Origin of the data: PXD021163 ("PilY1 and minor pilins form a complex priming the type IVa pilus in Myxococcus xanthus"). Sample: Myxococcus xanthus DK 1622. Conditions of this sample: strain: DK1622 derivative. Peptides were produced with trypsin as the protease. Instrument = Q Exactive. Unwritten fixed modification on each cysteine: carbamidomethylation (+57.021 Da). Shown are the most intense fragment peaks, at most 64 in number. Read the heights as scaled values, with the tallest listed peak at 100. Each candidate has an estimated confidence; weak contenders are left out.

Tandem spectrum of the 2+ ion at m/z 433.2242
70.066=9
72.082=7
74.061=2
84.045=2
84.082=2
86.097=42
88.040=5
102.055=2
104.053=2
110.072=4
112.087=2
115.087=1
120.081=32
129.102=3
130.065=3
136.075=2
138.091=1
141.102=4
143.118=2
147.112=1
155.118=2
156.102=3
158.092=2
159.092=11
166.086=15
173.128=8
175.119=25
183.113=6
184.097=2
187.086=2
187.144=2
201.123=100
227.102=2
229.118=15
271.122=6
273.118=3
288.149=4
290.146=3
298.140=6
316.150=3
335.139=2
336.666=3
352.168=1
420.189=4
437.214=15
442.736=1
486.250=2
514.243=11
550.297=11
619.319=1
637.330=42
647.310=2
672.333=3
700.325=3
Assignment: DLSLFDR (almost certain)
Molecular formula: C38H60N10O13
Mass error: -0.3 ppm
Explained intensity: 69%
Bond coverage: 5 of 6
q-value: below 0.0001
Observed mass: 864.434 Da
Stretches of unproven order: D1-L2
Matched peaks: 86.097 imm(L/I) | 88.040 a1 | 112.087 imm(R-NH3) | 120.081 imm(F) | 158.092 y1-NH3 | 175.119 y1 | 201.123 a2 | 229.118 b2 | 273.118 y2-NH3 | 290.146 y2 | 298.140 b3-H2O | 316.150 b3 | 420.189 y3-NH3 | 437.214 y3 | 550.297 y4 | 619.319 y5-H2O | 637.330 y5